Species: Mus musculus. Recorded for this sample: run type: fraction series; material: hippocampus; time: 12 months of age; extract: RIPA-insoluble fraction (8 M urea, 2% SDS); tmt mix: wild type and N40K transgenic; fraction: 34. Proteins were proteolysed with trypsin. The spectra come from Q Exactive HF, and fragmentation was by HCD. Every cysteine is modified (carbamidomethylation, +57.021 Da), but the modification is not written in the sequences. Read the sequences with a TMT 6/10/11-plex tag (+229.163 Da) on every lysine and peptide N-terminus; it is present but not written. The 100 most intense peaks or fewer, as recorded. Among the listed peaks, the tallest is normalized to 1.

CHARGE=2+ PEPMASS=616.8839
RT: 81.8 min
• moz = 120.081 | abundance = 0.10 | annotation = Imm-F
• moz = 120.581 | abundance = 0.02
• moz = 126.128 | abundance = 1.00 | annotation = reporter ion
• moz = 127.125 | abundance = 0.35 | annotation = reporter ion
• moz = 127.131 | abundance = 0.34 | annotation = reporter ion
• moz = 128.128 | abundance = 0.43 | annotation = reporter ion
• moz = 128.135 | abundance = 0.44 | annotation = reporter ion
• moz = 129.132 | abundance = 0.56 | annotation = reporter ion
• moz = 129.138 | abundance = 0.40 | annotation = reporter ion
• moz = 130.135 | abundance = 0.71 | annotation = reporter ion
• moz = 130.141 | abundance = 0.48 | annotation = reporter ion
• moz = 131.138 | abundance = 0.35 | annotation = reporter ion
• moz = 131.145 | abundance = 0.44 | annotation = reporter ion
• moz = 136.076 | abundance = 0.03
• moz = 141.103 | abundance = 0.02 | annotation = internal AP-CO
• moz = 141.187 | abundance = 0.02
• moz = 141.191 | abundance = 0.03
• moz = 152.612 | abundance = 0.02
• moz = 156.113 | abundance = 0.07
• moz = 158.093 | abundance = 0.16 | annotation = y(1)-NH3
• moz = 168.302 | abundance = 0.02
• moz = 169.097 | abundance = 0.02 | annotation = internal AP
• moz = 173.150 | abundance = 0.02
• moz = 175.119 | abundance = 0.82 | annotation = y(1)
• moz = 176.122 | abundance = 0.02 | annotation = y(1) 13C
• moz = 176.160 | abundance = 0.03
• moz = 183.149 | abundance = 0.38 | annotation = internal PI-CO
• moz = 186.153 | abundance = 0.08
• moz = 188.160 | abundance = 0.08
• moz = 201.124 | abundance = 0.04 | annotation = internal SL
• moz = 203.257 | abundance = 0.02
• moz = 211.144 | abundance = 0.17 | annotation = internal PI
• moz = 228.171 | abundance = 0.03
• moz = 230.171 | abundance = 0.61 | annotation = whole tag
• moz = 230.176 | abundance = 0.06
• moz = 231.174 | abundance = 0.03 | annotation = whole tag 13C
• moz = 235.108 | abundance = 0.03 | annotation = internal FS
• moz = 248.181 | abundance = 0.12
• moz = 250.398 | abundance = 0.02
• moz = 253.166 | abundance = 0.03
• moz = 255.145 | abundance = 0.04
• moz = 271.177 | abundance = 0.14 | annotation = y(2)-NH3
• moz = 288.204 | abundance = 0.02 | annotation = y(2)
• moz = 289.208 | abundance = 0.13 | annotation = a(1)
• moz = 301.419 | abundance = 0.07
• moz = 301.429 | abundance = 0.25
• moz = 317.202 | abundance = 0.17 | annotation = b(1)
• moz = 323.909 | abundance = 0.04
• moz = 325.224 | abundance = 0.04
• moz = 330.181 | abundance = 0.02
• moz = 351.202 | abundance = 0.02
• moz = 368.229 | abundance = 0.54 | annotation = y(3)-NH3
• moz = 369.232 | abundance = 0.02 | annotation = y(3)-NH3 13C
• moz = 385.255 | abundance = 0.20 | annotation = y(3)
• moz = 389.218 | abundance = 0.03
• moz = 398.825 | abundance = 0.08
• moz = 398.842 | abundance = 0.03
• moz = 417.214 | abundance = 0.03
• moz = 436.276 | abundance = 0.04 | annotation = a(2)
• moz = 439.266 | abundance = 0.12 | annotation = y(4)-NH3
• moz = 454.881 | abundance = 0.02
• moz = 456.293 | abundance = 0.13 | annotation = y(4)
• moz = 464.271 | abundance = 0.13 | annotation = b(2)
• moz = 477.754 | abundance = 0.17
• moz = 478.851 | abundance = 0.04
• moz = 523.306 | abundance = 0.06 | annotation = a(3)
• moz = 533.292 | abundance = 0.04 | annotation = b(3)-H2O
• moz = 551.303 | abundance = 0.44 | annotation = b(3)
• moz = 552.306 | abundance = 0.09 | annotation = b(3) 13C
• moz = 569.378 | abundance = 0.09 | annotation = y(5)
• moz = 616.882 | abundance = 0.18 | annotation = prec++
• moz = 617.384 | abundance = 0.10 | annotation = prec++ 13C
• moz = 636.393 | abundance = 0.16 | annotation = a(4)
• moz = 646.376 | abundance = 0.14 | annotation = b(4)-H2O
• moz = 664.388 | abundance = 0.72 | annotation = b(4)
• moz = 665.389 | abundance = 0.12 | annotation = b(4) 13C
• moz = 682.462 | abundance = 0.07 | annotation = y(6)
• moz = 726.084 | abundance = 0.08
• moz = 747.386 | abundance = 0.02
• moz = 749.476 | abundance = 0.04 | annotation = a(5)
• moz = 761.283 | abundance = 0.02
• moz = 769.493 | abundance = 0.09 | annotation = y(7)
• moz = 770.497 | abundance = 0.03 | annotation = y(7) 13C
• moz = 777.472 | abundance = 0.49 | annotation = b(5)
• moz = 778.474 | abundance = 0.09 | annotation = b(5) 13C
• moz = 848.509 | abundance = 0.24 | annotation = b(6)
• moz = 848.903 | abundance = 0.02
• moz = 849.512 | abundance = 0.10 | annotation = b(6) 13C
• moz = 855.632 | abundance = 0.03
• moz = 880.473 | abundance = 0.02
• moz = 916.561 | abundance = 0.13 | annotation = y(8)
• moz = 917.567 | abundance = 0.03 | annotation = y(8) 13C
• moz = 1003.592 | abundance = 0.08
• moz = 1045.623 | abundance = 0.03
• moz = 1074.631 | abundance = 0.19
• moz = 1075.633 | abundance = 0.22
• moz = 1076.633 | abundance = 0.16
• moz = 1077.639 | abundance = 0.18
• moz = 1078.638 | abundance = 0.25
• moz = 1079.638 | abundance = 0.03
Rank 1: SFSLLAPIR
Match probability: 0.99
Modifications: only the fixed ones; Precursor error: +3.3 ppm; Organism: Mus musculus; Order not shown by the fragments: none